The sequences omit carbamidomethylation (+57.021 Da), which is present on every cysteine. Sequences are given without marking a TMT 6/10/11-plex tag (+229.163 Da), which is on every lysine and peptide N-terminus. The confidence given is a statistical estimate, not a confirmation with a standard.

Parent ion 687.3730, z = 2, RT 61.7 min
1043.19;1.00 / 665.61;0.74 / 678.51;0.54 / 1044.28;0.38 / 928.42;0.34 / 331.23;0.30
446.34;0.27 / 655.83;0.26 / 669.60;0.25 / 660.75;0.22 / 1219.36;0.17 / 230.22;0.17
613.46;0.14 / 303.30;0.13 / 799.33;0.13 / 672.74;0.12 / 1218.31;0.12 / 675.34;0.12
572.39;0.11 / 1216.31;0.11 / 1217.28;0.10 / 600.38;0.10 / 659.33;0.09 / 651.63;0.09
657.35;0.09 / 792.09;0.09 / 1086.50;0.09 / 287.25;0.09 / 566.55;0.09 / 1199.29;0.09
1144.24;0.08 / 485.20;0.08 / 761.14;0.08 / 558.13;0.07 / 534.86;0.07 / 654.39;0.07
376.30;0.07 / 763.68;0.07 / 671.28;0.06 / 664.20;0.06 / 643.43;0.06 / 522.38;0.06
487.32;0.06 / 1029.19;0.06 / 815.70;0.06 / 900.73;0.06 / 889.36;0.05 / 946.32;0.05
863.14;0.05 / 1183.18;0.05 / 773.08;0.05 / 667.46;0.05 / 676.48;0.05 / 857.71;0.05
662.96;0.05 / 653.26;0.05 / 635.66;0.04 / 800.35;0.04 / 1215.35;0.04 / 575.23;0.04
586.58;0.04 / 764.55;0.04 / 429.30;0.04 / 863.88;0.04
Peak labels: 303.30 = a1, 331.23 = b1, 429.30 = y4-NH3, 446.34 = y4, 485.20 = b3, 522.38 = y9++, 575.23 = y5, 613.46 = b4, 678.51 = precursor-H2O++, 799.33 = b5, 800.35 = b5 iso1, 889.36 = y7, 928.42 = b6, 946.32 = y8, 1043.19 = y9, 1044.28 = y9 iso1, 1086.50 = b8
Top hit: TPGQWETGLR
Confidence: confident
Modified residues: only the fixed ones
Formula: C58[13C]4H97N16[15N]O18
Theoretical neutral mass: 1372.7302 Da
Precursor mass error: +0.9 ppm
Intensity explained: 44%
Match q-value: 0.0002

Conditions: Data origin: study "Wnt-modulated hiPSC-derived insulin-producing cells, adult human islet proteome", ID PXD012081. The sample derives from Homo sapiens. The peptides come from proteins digested with trypsin. MS/MS on Orbitrap Fusion, fragmentation by CID. Fragments were measured at unit resolution, so match them within 0.5 m/z.